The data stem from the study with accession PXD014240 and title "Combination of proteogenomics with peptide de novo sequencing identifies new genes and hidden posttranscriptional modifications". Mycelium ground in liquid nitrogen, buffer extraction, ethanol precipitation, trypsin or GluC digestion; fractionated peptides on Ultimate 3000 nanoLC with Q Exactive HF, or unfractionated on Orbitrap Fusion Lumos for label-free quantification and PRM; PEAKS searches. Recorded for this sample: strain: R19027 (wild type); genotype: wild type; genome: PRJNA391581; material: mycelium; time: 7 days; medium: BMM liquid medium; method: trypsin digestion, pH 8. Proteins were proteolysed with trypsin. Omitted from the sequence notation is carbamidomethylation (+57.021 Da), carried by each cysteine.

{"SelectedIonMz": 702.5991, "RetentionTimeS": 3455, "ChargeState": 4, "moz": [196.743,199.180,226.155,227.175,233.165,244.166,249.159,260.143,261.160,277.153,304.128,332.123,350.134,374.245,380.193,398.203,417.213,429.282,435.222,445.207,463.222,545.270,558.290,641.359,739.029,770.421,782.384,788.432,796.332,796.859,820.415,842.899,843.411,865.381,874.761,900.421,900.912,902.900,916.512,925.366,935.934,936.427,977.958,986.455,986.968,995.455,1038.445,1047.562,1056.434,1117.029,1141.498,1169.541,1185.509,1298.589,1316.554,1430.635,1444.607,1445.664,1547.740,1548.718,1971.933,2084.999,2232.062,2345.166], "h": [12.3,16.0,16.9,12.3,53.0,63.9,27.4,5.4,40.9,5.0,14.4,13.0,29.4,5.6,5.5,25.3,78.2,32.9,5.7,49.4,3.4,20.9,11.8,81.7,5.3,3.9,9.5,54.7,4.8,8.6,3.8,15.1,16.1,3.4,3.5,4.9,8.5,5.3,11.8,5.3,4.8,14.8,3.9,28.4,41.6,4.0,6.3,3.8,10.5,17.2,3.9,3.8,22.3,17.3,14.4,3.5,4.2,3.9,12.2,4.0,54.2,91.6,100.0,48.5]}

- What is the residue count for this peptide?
  It contains 25 residues.

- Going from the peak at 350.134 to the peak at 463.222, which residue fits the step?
  The residue matching the gap of 113.088 is leucine or isoleucine (L/I), residue mass 113.084.

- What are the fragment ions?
  244.166 = y2, 429.282 = y4, 641.359 = y6, 788.432 = y7, 916.512 = y8, 1047.562 = y9, 1547.740 = y14, 842.899 = y15++, 900.421 = y16++, 935.934 = y17++, 1971.933 = y18, 986.455 = y18++, 2084.999 = y19, 2232.062 = y20, 2345.166 = y21, 782.384 = y21+++, 350.134 = b3, 463.222 = b4, 226.155 = y2-H2O, 770.421 = y7-H2O, 977.958 = y18-NH3++, 332.123 = b3-H2O, 445.207 = b4-H2O, 558.290 = b5-H2O, 435.222 = a4, 199.180 = int IL-CO, 227.175 = int IL, 233.165 = int LF-CO, 249.159 = int YI-CO, 260.143 = int MK, 261.160 = int LF, 277.153 = int YI, 374.245 = int ILF, 398.203 = int PDGK

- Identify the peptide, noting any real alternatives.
  - EGYILFITADHGNAEEMKFPDGKPK (confident)

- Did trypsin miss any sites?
  Yes, 1: after K18.

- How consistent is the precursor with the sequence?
  theoretical_mz=702.5982; error=+1.3 ppm.

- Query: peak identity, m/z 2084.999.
  Peak m/z 2084.999 -> y19: the last 19 residues (ITADHGNAEEMKFPDGKPK), charge 1+.